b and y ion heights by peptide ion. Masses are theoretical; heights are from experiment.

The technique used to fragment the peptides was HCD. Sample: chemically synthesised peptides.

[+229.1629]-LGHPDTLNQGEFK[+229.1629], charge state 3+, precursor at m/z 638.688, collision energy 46
(269.171 15.0) <b3 2+>,
(317.697 3.0) <b4 2+>,
(343.254 28.0) <b1>,
(375.211 64.0) <b5 2+>,
(376.276 37.0) <y1>,
(400.276 80.0) <b2>,
(425.735 8.0) <b6 2+>,
(523.344 30.0) <y2>,
(537.335 100.0) <b3>,
(634.387 4.0) <b4>,
(652.387 7.0) <y3>,
(709.408 16.0) <y4>,
(749.414 9.0) <b5>,
(837.467 2.0) <y5>,
(850.462 1.0) <b6>,
(951.510 2.0) <y6>

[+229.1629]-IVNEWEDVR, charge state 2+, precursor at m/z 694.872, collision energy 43
(175.119 35.0) <y1>,
(274.187 100.0) <y2>,
(343.254 27.0) <b1>,
(389.214 5.0) <y3>,
(442.323 13.0) <b2>,
(556.366 11.0) <b3>,
(685.408 18.0) <b4>,
(704.336 5.0) <y5>,
(871.488 4.0) <b5>,
(947.422 2.0) <y7>,
(1000.530 3.0) <b6>,
(1046.490 3.0) <y8>,
(1115.557 6.0) <b7>

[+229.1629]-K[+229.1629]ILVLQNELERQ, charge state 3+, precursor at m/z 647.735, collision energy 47
(147.076 17.0) <y1>,
(294.218 72.0) <b1 2+>,
(303.178 22.0) <y2>,
(350.760 76.0) <b2 2+>,
(407.302 100.0) <b3 2+>,
(432.220 6.0) <y3>,
(456.836 55.0) <b4 2+>,
(513.378 24.0) <b5 2+>,
(545.304 13.0) <y4>,
(577.407 14.0) <b6 2+>,
(587.428 23.0) <b1>,
(634.429 8.0) <b7 2+>,
(674.347 3.0) <y5>,
(700.512 12.0) <b2>,
(788.390 13.0) <y6>,
(813.596 12.0) <b3>,
(912.665 6.0) <b4>,
(916.448 7.0) <y7>,
(1025.749 2.0) <b5>,
(1029.532 8.0) <y8>,
(1128.601 5.0) <y9>,
(1241.685 3.0) <y10>,
(1354.769 2.0) <y11>

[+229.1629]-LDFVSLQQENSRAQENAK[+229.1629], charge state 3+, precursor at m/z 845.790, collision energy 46
(343.254 21.0) <b1>,
(376.276 22.0) <y1>,
(447.313 13.0) <y2>,
(458.281 100.0) <b2>,
(561.356 11.0) <y3>,
(605.350 37.0) <b3>,
(623.839 3.0) <y9 2+>,
(690.398 5.0) <y4>,
(704.418 19.0) <b4>,
(791.450 21.0) <b5>,
(818.457 3.0) <y5>,
(889.494 5.0) <y6>,
(904.534 2.0) <b6>,
(1032.593 3.0) <b7>

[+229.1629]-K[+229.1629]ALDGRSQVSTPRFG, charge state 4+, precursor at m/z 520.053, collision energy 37
(223.108 11.0) <y2>,
(238.634 1.0) <y4 2+>,
(294.218 10.0) <b1 2+>,
(329.736 7.0) <b2 2+>,
(367.238 9.0) <b6 3+>,
(386.278 9.0) <b3 2+>,
(396.248 2.0) <b7 3+>,
(438.935 7.0) <b8 3+>,
(443.792 76.0) <b4 2+>,
(471.957 4.0) <b9 3+>,
(472.302 14.0) <b5 2+>,
(476.262 22.0) <y4>,
(500.968 9.0) <b10 3+>,
(534.651 18.0) <b11 3+>,
(567.002 6.0) <b12 3+>,
(577.309 17.0) <y5>,
(593.869 15.0) <b7 2+>,
(596.315 100.0) <y11 2+>,
(653.829 5.0) <y12 2+>,
(664.341 39.0) <y6>,
(710.371 4.0) <y13 2+>,
(745.889 9.0) <y14 2+>,
(750.949 4.0) <b10 2+>,
(763.410 15.0) <y7>,
(801.472 3.0) <b11 2+>,
(891.468 3.0) <y8>,
(978.500 8.0) <y9>

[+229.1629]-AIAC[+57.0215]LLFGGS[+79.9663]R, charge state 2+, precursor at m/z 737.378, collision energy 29
(175.119 83.0) <y1>,
(301.207 71.0) <b1>,
(414.291 92.0) <b2>,
(456.160 22.0) <y4>,
(485.328 48.0) <b3>,
(603.229 18.0) <y5>,
(645.359 49.0) <b4>,
(758.443 68.0) <b5>,
(871.527 100.0) <b6>,
(1018.596 70.0) <b7>

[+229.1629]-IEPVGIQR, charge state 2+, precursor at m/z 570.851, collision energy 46
(175.119 100.0) <y1>,
(303.178 8.0) <y2>,
(343.254 41.0) <b1>,
(416.262 9.0) <y3>,
(472.297 81.0) <b2>,
(473.283 17.0) <y4>,
(569.350 22.0) <b3>,
(572.352 4.0) <y5>,
(668.418 18.0) <b4>,
(669.404 61.0) <y6>,
(725.440 50.0) <b5>,
(798.447 8.0) <y7>,
(838.524 4.0) <b6>

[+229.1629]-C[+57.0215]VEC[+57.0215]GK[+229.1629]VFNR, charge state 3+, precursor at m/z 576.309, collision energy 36
(175.119 100.0) <y1>,
(289.162 11.0) <y2>,
(390.201 35.0) <b1>,
(436.230 8.0) <y3>,
(446.782 3.0) <y5 2+>,
(475.293 11.0) <y6 2+>,
(489.269 26.0) <b2>,
(535.299 17.0) <y4>,
(555.308 73.0) <y7 2+>,
(596.815 83.0) <b6 2+>,
(618.312 43.0) <b3>,
(619.829 19.0) <y8 2+>,
(646.349 68.0) <b7 2+>,
(669.364 34.0) <y9 2+>,
(719.883 34.0) <b8 2+>,
(776.904 86.0) <b9 2+>,
(835.364 6.0) <b5>,
(1109.609 7.0) <y7>,
(1238.651 5.0) <y8>